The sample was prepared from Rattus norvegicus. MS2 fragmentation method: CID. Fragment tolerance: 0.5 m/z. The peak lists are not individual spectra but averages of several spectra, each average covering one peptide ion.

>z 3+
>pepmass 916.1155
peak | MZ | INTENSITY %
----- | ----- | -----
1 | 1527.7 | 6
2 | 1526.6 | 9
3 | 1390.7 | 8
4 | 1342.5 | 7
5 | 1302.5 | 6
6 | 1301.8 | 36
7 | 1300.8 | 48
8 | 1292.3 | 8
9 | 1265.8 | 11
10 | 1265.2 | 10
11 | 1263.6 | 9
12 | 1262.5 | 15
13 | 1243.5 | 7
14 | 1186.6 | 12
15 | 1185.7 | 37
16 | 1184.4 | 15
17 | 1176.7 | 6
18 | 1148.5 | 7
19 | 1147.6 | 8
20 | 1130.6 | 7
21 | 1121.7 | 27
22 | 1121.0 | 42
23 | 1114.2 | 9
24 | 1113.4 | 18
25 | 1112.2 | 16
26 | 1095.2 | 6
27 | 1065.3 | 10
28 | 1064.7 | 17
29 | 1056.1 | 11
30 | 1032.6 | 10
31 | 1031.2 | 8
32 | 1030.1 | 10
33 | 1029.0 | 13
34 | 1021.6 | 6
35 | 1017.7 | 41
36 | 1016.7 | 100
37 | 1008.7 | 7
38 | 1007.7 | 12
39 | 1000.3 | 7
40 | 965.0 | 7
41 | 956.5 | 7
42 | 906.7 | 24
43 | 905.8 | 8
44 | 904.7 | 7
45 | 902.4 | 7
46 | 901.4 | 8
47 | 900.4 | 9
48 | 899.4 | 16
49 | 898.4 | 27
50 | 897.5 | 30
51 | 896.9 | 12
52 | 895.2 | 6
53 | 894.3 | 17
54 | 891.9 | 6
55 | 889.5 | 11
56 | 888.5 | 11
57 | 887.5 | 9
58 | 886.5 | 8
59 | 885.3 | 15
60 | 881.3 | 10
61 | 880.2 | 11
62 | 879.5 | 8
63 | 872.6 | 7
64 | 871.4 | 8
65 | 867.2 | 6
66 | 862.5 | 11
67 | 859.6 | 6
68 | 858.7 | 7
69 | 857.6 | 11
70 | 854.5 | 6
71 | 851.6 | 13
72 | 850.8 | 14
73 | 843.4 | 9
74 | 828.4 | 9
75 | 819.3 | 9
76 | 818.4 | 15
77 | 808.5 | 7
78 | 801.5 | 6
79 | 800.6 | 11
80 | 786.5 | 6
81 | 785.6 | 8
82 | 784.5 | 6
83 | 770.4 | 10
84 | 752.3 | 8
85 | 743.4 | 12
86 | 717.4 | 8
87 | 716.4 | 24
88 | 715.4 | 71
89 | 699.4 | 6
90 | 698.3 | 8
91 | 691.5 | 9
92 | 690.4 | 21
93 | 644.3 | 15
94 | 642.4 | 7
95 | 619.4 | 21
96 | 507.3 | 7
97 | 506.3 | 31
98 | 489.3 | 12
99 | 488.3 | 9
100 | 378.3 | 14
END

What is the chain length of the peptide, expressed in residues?
25 residues in total.

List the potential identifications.
AKNAC[+57.0215]GIPC[+57.0215]SALLQDDITQAIQC[+57.0215]AK
Confidence: 0.99

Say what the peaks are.
- y3, 378.3
- y4-H2O, 488.3
- y4, 506.3
- y4+i, 507.3
- y5, 619.4
- y6, 690.4
- y6+i, 691.5
- b7-NH3, 698.3
- b7, 715.4
- b7+i, 716.4
- y7, 818.4
- y7+i, 819.3
- b18(2+), 965.0
- y18-H2O(2+), 1007.7
- y18(2+), 1016.7
- b19(2+), 1029.0
- y9, 1032.6
- b20(2+), 1064.7
- b21-H2O(2+), 1112.2
- b21(2+), 1121.0
- y10, 1147.6
- y10+i, 1148.5
- b12, 1243.5
- y11, 1262.5
- y11+i, 1263.6
- b23(2+) or y23-H2O(2+), 1265.2
- b24(2+), 1300.8
- y12, 1390.7

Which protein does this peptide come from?
Lysozyme C-1 (Lyz1, P00697), residues 91 to 115.

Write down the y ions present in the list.
y3, y4, y5, y6, y7, y9, y10, y11, y12 and y18.

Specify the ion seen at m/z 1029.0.
The ion at m/z 1029.0 is b19(2+), corresponding to the first 19 residues (AKNACGIPCSALLQDDITQ), charge 2+.

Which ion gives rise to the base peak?
The peak at m/z 1016.7 belongs to y18(2+), i.e. the last 18 residues (PCSALLQDDITQAIQCAK), charge 2+.